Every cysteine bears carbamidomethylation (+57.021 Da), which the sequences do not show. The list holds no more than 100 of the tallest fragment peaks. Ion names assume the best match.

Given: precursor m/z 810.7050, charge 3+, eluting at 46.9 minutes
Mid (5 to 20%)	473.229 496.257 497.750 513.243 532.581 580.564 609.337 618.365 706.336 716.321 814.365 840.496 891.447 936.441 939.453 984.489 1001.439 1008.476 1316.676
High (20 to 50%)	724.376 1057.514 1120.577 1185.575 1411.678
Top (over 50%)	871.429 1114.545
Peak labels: [(496.257, "y4"), (609.337, "y5 +L"), (724.376, "y6 +D"), (871.429, "y7 +F"), (1057.514, "y8 +W"), (1114.545, "y9 +G"), (1185.575, "y10 +A"), (1411.678, "y12 +PE"), (706.336, "y12 2+"), (814.365, "y14 2+ +SE"), (716.321, "b8")]
Suggested sequence: DLSASGQGSSEPEAGWFDLFSSR
How sure: probable
Modified residues: none; Calculated monoisotopic mass: 2429.0771 Da; Precursor error: +6.6 ppm; Intensity explained: 71%; Bonds covered: 10 of 22; Order not fixed by the main ion series: D1-G8, S10-E11, P12-E13, F20-R23

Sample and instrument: The sample material stems from Arabidopsis thaliana. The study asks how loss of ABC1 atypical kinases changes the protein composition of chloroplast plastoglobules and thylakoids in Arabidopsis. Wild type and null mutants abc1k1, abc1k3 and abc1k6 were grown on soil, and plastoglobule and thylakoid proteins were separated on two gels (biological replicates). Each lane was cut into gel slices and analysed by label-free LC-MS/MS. Experimental condition: strain: Col-0; time: 2.5 weeks growth; medium: soil, 16 hour photoperiod. Cleaved with trypsin. Instrument: Q Exactive.